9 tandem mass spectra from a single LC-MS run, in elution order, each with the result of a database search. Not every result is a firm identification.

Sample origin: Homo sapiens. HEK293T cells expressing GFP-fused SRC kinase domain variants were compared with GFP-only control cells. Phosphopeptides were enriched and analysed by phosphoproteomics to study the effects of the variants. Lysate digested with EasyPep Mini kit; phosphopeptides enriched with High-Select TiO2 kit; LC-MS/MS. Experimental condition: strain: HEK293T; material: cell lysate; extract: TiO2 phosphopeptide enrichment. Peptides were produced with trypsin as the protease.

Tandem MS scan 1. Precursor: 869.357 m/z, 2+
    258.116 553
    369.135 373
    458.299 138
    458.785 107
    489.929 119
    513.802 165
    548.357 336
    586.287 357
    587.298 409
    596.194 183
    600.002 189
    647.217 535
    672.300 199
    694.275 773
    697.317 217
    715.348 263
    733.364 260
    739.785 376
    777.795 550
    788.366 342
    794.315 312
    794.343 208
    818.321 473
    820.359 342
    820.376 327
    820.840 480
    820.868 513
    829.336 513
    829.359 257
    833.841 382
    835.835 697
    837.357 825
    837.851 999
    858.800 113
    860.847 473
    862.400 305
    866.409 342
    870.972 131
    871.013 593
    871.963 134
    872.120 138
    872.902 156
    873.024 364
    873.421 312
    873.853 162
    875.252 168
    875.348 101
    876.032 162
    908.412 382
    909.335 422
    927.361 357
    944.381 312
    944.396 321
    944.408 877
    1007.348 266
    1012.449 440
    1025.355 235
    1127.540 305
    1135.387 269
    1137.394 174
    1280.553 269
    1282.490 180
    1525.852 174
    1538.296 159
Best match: AKEEQQDDTVY[Phospho]M[Oxidation]GK
Match probability: 90%
Matched peaks: 837.85: p-CH4SO^2 isotope, 837.36: p-CH4SO^2, 694.28: b11^2, 820.87: p-H3PO4^2 isotope, 860.85: p-NH3^2, 909.34: y7, 833.84: y13^2, 586.29: b5, 927.36: b8-NH3, 820.36: p-H3PO4^2, 944.40: b8, 794.32: y6, 1135.39: y9-NH3, 1007.35: y8-NH3, 829.36: b7, 697.32: b6-NH3

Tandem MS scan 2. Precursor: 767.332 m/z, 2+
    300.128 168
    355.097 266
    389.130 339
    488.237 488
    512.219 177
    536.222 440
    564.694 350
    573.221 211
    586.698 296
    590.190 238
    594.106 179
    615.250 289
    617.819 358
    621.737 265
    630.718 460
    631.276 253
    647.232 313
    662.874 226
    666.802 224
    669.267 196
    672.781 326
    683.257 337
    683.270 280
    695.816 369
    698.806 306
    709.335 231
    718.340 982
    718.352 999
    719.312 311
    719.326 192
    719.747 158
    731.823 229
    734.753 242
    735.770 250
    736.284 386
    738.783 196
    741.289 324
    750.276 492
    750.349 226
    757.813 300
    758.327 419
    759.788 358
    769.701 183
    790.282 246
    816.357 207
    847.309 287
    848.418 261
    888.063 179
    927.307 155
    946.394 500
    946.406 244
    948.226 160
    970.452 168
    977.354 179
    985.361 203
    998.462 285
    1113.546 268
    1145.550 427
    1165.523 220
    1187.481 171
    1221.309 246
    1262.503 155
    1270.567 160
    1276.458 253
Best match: SDGEAKPEPSPS[Phospho]PR
Match probability: 75%
Next best: SDGEAKPEPS[Phospho]PSPR, 10%
Matched peaks for the leading candidate: 718.34: p-H3PO4^2, 536.22: y4, 1145.55: y10, 758.33: p-H2O^2, 389.13: b4, 998.46: b10, 848.42: y8-H3PO4, 631.28: b13-H3PO4^2, 946.41: y8, 970.45: a10, 1262.50: b12

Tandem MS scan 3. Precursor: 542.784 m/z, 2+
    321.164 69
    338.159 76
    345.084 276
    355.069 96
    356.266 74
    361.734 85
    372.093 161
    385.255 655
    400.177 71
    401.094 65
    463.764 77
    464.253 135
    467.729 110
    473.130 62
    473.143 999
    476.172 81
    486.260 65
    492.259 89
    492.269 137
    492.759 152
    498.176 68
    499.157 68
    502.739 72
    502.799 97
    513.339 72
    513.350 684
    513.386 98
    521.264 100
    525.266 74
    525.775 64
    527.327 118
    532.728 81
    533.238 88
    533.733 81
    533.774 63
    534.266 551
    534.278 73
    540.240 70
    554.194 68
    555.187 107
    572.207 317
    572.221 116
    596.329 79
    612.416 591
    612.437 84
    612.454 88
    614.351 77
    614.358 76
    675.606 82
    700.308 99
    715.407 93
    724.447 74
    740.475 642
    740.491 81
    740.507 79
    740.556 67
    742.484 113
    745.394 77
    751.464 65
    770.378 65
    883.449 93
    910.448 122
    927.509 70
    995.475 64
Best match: TY[Phospho]QVKPIR
Match probability: 99%
Matched peaks: 473.14: b3, 513.35: y4, 385.26: y3, 740.48: y6, 612.42: y5, 534.27: p-NH3^2, 572.21: b4, 345.08: b2, 372.09: internal Y[Phospho]Q, 910.45: b7, 555.19: b4-NH3, 700.31: b5, 492.26: y7^2, 534.28: p-H2O^2 isotope, 554.19: b4-H2O, 533.77: p-H2O^2

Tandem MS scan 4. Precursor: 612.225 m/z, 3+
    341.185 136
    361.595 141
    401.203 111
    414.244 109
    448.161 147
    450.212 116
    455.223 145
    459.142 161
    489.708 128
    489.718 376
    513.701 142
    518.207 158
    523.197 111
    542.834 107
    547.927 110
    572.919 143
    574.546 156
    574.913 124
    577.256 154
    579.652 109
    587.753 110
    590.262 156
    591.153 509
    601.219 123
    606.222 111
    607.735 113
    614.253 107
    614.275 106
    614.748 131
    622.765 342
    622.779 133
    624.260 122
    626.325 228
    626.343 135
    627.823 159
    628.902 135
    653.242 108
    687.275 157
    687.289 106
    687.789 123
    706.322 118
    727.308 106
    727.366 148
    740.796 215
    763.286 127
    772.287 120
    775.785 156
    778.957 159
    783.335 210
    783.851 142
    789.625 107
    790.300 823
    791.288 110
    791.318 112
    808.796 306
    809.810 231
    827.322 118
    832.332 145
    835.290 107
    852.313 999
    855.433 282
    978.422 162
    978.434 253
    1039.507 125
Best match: MSY[Phospho]EPNKDPY[Phospho]GSMR
Match probability: 90%
Matched peaks: 852.31: y13^2, 790.30: y6, 591.15: b4, 622.77: y10^2, 808.80: y12^2, 687.28: y11^2, 455.22: internal PNKD, 341.19: internal KDP, 772.29: y6-H2O, 450.21: y4, 523.20: b8^2, 606.22: p-H2O^3, 614.25: y10-NH3^2

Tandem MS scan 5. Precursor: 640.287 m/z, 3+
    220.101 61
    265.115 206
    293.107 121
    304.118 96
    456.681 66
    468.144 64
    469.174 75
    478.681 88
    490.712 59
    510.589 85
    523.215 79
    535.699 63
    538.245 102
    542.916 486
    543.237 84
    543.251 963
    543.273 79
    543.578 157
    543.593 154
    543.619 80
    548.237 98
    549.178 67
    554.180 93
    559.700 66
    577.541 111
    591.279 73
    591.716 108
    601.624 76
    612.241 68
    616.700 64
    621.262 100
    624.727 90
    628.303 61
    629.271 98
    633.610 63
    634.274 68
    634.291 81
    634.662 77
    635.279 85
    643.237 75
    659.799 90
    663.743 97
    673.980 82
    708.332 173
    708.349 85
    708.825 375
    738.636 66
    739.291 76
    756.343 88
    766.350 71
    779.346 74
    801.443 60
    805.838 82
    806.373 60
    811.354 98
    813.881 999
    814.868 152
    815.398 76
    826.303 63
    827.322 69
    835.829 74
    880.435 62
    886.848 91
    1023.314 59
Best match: YEPNPHY[Phospho]HENAVIQK
Match probability: 90%
Matched peaks: 813.88: y13^2, 265.12: a2, 708.33: y11^2, 659.80: y10^2, 756.34: y12-H2O^2, 634.29: p-H2O^3, 591.28: y9^2, 559.70: b8^2, 826.30: internal PNPHY[Phospho]H, 801.44: y7

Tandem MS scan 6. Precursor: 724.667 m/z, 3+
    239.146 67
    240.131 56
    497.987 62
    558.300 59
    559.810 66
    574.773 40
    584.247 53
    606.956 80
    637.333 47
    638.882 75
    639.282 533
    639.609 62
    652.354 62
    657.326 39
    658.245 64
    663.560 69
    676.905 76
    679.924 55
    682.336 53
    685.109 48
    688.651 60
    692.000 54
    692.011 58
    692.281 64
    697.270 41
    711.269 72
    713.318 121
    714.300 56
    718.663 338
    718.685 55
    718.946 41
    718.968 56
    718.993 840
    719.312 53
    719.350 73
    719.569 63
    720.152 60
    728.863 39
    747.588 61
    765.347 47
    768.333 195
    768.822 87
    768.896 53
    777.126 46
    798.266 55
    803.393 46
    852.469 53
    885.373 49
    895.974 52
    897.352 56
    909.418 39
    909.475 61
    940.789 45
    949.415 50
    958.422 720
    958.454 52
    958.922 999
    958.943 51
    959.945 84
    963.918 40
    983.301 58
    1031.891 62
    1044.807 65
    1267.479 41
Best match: QKPPADLRPDEEVFY[Phospho]C[Carbamidomethyl]K
Match probability: 60%
Matched peaks: 958.92: y15^2 isotope, 718.99: p-NH3^3, 958.42: y15^2, 639.28: y15^3, 718.66: p-H2O^3, 768.33: y11^2, 239.15: b2-H2O, 559.81: b10^2, 692.01: p-H3PO4^3, 240.13: b2-NH3, 949.42: y15-H2O^2, 637.33: b6, 803.39: b14-NH3^2

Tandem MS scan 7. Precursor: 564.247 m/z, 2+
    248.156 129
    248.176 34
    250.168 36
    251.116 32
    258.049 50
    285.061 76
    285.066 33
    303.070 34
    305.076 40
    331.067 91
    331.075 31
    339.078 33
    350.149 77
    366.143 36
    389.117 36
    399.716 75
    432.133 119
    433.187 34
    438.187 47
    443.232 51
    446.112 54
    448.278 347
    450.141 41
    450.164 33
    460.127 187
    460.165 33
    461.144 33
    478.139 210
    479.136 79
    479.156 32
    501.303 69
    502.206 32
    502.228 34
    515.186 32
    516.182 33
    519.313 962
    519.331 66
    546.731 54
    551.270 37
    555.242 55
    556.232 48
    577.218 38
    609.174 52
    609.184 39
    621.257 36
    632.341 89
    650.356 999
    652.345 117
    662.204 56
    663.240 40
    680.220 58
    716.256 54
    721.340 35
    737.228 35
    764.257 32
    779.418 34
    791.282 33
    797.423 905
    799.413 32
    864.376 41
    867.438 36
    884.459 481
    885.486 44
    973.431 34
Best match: Y[Phospho]SFMATVTK
Match probability: 99%
Matched peaks: 650.36: y6, 519.31: y5, 797.42: y7, 884.46: y8, 448.28: y4, 478.14: b3, 460.13: b3-H2O, 248.16: y2, 331.07: b2, 632.34: y6-H2O, 501.30: y5-H2O, 680.22: b5, 662.20: b5-H2O, 555.24: p-H2O^2, 609.17: b4, 450.14: a3, 867.44: y8-NH3, 779.42: y7-H2O, 303.07: a2

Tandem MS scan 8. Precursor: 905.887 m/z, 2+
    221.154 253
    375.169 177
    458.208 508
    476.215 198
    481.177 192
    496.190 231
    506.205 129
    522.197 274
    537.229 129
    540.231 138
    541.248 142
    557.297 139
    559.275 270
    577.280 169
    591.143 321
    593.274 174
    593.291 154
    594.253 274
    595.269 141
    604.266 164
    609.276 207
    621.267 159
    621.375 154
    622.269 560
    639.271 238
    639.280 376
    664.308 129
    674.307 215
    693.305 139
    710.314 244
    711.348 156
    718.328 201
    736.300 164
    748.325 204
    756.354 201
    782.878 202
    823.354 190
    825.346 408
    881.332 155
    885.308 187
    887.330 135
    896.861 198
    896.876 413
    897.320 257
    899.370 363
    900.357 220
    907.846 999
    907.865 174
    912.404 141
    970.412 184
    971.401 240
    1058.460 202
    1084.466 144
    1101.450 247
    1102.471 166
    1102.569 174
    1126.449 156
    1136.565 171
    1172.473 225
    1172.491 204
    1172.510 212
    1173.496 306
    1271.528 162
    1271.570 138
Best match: SGMYTVAMAYC[Carbamidomethyl]GSGNNK
Match probability: 90%
Matched peaks: 896.88: p-H2O^2, 825.35: y15-NH3^2, 639.28: b6, 899.37: y8, 522.20: b5-H2O, 1101.45: y10, 710.31: b7, 1172.49: y11, 823.35: b8-H2O, 970.41: y9, 736.30: y7, 621.27: b6-H2O, 912.40: b9, 1271.57: y12

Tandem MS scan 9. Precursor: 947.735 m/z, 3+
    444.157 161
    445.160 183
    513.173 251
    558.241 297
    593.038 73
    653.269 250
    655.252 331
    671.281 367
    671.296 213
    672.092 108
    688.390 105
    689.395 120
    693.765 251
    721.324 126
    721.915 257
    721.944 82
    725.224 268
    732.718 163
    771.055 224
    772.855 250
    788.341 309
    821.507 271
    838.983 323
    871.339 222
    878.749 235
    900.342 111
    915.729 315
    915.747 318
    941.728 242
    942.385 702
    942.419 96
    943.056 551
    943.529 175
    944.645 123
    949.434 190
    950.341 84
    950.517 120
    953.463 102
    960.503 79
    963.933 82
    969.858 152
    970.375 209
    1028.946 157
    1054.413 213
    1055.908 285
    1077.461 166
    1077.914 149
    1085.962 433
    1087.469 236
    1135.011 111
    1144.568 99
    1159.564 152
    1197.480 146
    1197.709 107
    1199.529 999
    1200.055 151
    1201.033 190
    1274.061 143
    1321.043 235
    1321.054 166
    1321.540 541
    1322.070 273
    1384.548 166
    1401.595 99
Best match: SIY[Phospho]NLNEDEELTHY[Phospho]GQSLADIEK
Match probability: 90%
Matched peaks: 1199.53: y20^2, 1321.54: y21^2 isotope, 1085.96: y18^2, 671.28: b5, 653.27: b5-H2O, 941.73: p-H2O^3, 1321.04: y21^2, 1077.46: y18-NH3^2, 444.16: b3, 1028.95: y17^2, 969.86: b15^2, 721.32: y12^2, 688.39: y6, 960.50: y9